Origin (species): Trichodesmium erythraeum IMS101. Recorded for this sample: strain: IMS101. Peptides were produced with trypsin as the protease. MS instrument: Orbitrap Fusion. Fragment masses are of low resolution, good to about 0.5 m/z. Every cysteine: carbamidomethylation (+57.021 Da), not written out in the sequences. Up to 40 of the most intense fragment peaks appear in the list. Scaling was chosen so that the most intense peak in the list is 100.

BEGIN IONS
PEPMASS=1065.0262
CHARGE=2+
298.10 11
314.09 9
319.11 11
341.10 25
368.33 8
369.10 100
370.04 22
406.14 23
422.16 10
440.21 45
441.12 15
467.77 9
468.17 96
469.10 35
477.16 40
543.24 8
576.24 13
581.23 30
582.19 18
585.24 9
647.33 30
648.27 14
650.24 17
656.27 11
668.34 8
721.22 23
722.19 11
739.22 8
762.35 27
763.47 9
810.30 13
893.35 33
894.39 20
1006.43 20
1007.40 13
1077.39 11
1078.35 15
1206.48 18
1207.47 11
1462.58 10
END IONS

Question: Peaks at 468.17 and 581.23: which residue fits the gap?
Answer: The observed gap, 113.06, agrees with the residue mass of leucine or isoleucine (L/I), 113.08.

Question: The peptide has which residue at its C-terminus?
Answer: It is lysine (K).

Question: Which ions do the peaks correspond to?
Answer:
* 298.10 = b3
* 319.11 = y3
* 341.10 = a4
* 369.10 = b4
* 370.04 = b4 isotope
* 406.14 = y4
* 440.21 = a5
* 468.17 = b5
* 469.10 = b5 isotope
* 477.16 = y5
* 576.24 = y6
* 581.23 = b6
* 647.33 = y7
* 648.27 = y7 isotope
* 650.24 = b7-H2O
* 668.34 = b7
* 721.22 = b8-H2O
* 739.22 = b8
* 762.35 = y8
* 763.47 = y8 isotope
* 810.30 = b9
* 893.35 = y9
* 894.39 = y9 isotope
* 1006.43 = y10
* 1007.40 = y10 isotope
* 1077.39 = y11
* 1206.48 = y12
* 1207.47 = y12 isotope

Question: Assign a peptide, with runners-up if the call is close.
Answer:
#1 (-17.03)-QADAVLSAALEAIMDAVASGDK - confident

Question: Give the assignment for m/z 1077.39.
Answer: Ion y11 is the peak at m/z 1077.39: the last 11 residues (AIMDAVASGDK), charge 1+.

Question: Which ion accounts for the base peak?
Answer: The ion b4 accounts for m/z 369.10: the first 4 residues (QADA), charge 1+.